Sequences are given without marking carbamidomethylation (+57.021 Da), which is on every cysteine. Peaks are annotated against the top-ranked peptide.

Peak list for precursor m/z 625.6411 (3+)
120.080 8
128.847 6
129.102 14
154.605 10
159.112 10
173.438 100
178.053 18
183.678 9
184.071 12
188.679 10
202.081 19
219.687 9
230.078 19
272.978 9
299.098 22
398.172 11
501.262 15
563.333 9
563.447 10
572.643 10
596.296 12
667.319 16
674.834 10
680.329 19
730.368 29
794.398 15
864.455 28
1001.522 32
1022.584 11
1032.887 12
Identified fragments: 1001.52: y8; 730.37: y12++; 864.46: y7; 299.10: b3-H2O; 202.08: a2; 230.08: b2; 680.33: y5; 501.26: y8++; 129.10: y1-H2O; 398.17: b4-H2O
First choice: NDSVLDVMHAIYQQNK - 90%
PTMs: none
Monoisotopic mass: 1873.8992 Da
Precursor error: +1.2 ppm
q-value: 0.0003
Source protein: Piwi-like protein 2 (Piwil2, Q8CDG1)
Organism: Mus musculus

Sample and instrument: The sample originates from Mus musculus. Conditions of this sample: material: testis lysate; treatment: SLX/SLXL1 antibody immunoprecipitation. Proteolysis was carried out with trypsin. Fragmentation was done with HCD.